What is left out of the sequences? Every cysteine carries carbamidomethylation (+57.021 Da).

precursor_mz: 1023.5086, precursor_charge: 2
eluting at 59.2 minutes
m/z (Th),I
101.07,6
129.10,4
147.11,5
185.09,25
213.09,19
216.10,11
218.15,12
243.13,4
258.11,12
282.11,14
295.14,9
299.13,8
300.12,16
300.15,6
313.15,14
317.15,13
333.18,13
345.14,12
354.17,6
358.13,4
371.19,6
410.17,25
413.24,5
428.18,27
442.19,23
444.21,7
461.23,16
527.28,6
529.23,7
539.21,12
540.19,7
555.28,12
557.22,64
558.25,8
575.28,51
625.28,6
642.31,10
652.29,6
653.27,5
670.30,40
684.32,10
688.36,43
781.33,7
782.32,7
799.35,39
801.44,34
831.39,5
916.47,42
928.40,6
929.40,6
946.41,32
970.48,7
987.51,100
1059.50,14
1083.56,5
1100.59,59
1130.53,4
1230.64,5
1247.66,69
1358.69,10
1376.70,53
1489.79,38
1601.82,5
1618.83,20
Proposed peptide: DPSQELEFIADILNQDAK
Chance of being right: 99%
PTMs: none
Theoretical neutral mass: 2044.9953 Da
Precursor mass error: +3.6 ppm
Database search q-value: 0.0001
Species: Homo sapiens
Measured neutral mass: 2045.003 Da
Order not shown by the fragments: D1-P2
Identified fragments: imm. Q (101.07); y1-18 (129.10); y1 (147.11); a2 (185.09); b2 (213.09); internal-SQ (216.10); y2 (218.15); internal-EL (243.13); internal-QE (258.11); b3-18 (282.11); internal-PSQ-18 (295.14); b3 (300.12); internal-IAD (300.15); internal-PSQ (313.15); y3 (333.18); internal-SQE (345.14); internal-NQD (358.13); internal-QEL (371.19); b4-18 (410.17); internal-IADI (413.24); b4 (428.18); internal-PSQE (442.19); y4-17 (444.21); y4 (461.23); a5 (529.23); b5-18 (539.21); b5-17 (540.19); internal-PSQEL (555.28); b5 (557.22); y5-17 (558.25); y5 (575.28); a6 (642.31); b6-18 (652.29); b6-17 (653.27); b6 (670.30); internal-PSQELE (684.32); y6 (688.36); b7-18 (781.33); b7-17 (782.32); b7 (799.35); y7 (801.44); y8 (916.47); b8-18 (928.40); b8-18 iso1 (929.40); b8 (946.41); y9-17 (970.48); y9 (987.51); b9 (1059.50); y10-17 (1083.56); y10 (1100.59); b10 (1130.53); y11-17 (1230.64); y11 (1247.66); y12-18 (1358.69); y12 (1376.70); y13 (1489.79); y14 (1618.83)

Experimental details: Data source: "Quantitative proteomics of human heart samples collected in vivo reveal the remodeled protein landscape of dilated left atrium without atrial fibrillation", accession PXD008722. Sample from Homo sapiens. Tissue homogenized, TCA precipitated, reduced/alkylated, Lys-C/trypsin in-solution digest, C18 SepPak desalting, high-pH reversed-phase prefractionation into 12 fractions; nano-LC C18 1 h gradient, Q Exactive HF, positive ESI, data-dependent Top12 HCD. Sample details: material: right atrium biopsy; clinical group: mitral valve regurgitation; fraction: 3. The sample was digested using trypsin. Peptide fragmentation: HCD.